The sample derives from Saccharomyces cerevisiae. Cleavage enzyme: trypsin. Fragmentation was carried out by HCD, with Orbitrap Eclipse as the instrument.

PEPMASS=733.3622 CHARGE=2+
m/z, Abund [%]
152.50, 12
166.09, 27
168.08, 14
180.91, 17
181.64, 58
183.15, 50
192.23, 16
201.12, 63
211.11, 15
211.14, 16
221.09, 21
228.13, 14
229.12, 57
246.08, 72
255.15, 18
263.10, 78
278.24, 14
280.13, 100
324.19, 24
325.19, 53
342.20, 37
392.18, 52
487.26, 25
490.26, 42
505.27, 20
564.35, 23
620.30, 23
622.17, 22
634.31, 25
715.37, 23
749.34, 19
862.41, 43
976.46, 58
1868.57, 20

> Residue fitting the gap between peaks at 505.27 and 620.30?
Subtraction gives 115.03, which matches the residue mass of aspartate (D) (115.03).

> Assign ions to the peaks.
y2+ = 280.13, y2-NH3+ = 263.10, a2+ = 201.12, b8+ = 976.46, b2+ = 229.12, internal NPI = 325.19, internal LYD = 392.18, internal PI-CO = 183.15, b7+ = 862.41, y4+ = 490.26, b3+ = 342.20, y1+ = 166.09, b4-H2O+ = 487.26, b3-H2O+ = 324.19, b6-H2O+ = 715.37, b5+ = 620.30, b4+ = 505.27, internal PI = 211.14, b2-H2O+ = 211.11, internal IN = 228.13

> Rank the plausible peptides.
EVLYDLENPINF [secure, 99%]

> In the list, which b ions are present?
b2, b3, b4, b5, b7 and b8.

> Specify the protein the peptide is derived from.
Serine hydroxymethyltransferase, cytosolic (SHM2, P37291), residues 274 to 285.

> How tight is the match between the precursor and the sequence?
Compared with the calculated m/z (733.3641), the error amounts to -2.6 ppm.

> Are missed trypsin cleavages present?
No missed cleavages.